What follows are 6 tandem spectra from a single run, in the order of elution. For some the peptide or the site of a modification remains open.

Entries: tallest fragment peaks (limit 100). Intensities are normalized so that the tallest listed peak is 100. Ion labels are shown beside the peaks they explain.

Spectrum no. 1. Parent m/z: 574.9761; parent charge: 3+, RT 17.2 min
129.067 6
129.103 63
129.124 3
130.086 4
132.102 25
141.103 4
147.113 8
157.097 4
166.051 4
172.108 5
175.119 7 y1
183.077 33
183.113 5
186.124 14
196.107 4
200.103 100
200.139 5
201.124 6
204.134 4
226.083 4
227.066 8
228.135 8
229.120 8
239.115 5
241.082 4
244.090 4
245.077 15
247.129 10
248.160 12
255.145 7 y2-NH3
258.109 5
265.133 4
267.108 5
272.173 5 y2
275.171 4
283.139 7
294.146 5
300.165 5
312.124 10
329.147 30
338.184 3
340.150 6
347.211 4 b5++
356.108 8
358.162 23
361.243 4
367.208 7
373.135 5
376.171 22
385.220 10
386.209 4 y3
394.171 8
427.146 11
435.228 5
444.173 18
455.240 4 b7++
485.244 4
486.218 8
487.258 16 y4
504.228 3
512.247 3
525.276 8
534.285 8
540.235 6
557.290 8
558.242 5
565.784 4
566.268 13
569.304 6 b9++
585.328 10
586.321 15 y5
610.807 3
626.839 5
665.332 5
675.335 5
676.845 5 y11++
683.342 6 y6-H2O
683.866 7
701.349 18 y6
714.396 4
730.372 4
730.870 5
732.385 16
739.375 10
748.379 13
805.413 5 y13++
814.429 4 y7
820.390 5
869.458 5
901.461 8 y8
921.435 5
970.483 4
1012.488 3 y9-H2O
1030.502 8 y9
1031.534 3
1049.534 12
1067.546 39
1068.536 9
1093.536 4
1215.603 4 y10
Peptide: IKEHK[Carbamidomethyl]ESLDVTNPR (prob. 35%)

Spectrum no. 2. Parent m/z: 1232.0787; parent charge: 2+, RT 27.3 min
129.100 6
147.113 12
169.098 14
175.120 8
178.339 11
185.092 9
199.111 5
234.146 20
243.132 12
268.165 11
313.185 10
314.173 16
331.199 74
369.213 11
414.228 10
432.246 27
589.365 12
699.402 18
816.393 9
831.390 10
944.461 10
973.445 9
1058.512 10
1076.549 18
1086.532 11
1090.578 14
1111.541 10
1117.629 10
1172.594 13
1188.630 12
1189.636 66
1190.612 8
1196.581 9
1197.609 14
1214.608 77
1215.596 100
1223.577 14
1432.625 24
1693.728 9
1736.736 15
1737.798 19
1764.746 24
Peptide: unidentified

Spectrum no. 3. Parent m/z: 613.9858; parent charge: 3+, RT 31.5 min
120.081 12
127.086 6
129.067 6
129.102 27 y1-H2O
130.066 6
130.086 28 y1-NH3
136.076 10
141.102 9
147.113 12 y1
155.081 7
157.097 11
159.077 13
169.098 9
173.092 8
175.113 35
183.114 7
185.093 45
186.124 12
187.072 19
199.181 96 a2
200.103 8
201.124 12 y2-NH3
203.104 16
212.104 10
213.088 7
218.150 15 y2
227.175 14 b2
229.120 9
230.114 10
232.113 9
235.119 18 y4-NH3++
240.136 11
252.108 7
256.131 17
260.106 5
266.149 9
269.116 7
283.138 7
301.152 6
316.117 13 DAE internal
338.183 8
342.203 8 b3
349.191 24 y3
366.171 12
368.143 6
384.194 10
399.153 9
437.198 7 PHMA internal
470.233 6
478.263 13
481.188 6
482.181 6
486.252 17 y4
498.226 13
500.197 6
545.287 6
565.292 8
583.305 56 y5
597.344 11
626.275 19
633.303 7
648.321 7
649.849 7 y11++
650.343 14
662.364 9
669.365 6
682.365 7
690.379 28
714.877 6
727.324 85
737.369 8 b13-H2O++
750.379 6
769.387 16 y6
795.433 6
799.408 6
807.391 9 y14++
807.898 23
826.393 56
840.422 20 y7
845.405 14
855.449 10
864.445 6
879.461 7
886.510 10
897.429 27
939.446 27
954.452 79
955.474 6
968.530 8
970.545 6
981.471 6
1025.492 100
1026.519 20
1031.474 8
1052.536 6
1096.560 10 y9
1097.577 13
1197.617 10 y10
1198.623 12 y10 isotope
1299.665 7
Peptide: LIDAETTAK[Carbamidomethyl]AWPHMAK (prob. 65%)

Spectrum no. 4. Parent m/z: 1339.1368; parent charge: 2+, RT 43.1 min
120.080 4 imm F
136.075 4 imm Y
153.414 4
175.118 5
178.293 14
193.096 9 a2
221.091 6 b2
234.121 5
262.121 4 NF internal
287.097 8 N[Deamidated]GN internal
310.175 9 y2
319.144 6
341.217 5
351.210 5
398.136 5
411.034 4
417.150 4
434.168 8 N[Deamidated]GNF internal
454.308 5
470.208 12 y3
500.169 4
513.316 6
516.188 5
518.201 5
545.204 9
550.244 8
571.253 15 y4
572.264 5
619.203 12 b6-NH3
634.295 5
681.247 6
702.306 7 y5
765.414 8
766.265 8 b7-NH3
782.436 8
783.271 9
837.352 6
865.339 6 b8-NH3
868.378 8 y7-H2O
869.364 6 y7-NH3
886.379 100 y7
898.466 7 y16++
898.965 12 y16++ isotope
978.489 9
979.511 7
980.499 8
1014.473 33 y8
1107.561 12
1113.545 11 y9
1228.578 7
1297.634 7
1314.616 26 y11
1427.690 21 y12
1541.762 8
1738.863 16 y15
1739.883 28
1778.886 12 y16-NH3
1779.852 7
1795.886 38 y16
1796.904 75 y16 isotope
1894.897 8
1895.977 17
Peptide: GYEN[Deamidated]GNFVGPTIISNVKPSMTC[Carbamidomethyl]YK (prob. 65%); GYENGN[Deamidated]FVGPTIISNVKPSMTC[Carbamidomethyl]YK (prob. 15%)
The doubt is over which residue is modified.

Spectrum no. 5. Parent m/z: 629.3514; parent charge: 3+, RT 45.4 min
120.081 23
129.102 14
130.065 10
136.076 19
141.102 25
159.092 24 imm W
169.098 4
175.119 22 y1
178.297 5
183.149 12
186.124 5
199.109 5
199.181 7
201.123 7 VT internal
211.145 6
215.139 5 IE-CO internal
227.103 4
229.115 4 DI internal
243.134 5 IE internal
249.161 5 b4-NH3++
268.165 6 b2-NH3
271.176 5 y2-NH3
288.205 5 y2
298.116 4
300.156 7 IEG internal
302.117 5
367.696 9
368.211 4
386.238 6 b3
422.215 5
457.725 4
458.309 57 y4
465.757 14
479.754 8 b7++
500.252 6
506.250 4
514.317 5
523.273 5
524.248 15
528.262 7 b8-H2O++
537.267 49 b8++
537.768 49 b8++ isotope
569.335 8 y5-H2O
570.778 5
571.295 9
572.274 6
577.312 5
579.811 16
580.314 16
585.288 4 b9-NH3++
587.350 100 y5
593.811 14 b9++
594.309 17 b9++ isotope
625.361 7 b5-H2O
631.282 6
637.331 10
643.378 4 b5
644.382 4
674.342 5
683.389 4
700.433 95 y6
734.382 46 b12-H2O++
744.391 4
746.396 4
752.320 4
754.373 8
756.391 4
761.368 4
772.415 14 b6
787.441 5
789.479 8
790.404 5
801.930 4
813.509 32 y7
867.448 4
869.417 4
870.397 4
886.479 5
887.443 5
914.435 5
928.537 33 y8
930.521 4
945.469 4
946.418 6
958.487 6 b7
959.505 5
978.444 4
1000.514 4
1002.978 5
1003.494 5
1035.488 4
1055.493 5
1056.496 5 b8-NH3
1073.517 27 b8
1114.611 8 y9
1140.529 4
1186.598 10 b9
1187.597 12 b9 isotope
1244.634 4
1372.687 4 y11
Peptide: K[Carbamidomethyl]VTKEEWDIIEGLIR (prob. 80%); [Carbamidomethyl]-KVTKEEWDIIEGLIR (prob. 5%)
The doubt is over which residue is modified.

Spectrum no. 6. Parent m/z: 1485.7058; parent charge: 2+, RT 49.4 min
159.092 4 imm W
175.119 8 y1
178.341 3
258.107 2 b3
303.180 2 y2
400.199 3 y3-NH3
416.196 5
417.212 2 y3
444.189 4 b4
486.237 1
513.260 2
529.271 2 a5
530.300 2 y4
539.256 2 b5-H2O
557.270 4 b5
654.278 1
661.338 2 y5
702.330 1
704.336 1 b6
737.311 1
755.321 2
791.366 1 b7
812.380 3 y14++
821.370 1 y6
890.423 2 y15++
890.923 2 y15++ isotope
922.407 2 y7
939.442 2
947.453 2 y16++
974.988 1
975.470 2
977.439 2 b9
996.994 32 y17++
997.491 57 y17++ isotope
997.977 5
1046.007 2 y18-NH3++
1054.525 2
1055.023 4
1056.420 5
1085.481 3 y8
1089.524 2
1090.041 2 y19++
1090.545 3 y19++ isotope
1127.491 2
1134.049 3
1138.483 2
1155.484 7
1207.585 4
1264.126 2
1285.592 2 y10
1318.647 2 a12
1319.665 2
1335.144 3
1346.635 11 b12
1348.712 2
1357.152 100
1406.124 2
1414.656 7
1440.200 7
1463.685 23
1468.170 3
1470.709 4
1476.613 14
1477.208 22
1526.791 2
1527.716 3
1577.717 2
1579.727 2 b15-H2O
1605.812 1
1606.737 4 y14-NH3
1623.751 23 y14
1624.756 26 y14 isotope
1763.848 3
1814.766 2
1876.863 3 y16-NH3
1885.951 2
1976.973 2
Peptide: AADWLFSADVNRPPGSTVYTC[Carbamidomethyl]MLNQR isolated at M+1 (prob. 99%)

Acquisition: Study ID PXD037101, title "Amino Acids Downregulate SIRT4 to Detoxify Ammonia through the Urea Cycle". The sample analysed here came from Mus musculus. Recorded for this sample: material: liver; extract: carbamyl-lysine peptide immunoenrichment. Cleaved with trypsin. The measurements used Orbitrap Fusion Lumos as the mass spectrometer and HCD for fragmentation.